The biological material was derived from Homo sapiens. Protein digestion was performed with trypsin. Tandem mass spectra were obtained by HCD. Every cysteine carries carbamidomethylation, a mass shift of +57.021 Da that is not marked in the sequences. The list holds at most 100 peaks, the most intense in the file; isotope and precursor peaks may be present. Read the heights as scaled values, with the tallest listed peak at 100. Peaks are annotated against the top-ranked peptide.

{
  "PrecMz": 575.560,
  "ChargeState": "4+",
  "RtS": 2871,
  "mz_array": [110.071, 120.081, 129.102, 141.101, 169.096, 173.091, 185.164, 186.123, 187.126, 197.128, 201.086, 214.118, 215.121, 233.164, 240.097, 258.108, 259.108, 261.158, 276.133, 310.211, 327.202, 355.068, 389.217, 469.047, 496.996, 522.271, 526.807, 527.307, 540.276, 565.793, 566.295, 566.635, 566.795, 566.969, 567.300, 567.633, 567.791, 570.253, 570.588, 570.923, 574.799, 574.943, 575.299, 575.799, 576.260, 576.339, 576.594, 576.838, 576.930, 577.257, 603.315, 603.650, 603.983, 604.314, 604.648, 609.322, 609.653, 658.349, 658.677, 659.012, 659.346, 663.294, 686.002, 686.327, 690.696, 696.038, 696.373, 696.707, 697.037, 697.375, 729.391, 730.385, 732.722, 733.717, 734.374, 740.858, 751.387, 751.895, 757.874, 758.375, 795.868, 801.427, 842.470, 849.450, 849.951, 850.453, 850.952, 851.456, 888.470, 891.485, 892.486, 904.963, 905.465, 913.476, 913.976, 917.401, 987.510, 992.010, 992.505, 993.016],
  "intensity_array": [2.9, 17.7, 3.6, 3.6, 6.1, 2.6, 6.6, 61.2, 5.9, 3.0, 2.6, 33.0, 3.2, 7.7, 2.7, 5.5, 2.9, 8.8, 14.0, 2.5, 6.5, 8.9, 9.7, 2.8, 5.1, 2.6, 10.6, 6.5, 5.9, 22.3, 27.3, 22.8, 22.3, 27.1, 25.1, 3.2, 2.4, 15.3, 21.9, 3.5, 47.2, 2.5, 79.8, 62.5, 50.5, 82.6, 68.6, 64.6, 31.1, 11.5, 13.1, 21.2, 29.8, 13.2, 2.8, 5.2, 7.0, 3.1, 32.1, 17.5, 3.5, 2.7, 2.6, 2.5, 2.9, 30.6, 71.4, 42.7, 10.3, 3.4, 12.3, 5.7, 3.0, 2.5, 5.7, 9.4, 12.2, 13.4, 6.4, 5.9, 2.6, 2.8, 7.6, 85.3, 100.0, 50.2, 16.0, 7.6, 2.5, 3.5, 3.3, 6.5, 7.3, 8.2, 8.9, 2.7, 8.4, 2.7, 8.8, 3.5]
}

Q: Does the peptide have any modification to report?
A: The answer is no.

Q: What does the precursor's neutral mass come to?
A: It is 2298.211 Da, since (m/z − 1.00728) × 4 gives that value.

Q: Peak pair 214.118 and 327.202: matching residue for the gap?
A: The residue matching the gap of 113.084 is leucine or isoleucine (L/I), residue mass 113.084.

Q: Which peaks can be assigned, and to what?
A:
mz,ion
751.387,y12^2
849.450,y14^2
913.476,y15^2
609.322,y15^3
658.349,y16^3
696.038,y17^3
214.118,b2
327.202,b3
904.963,y15-NH3^2
186.123,a2
389.217,internal-IFQ
110.071,imm. H
120.081,imm. F
187.126,a2 iso1
215.121,b2 iso1
609.653,y15^3 iso1
696.373,y17^3 iso1
696.707,y17^3 iso2
697.037,y17^3 iso3
751.895,y12^2 iso1
849.951,y14^2 iso1
850.453,y14^2 iso2
850.952,y14^2 iso3
905.465,y15-NH3^2 iso1
913.976,y15^2 iso1

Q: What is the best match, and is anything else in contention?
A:
  NVIFQPVAELKKQTDFEHR: very strong, 99%

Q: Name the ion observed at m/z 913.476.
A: Peak at m/z 913.476, assigned y15^2: the last 15 residues (QPVAELKKQTDFEHR), charge 2+.

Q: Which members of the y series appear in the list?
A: y12, y14, y15, y16 and y17.

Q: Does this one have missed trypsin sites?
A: 2 altogether: after K11 and K12.

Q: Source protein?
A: ATP-dependent 6-phosphofructokinase, platelet type (PFKP, Q01813), residues 726 to 744.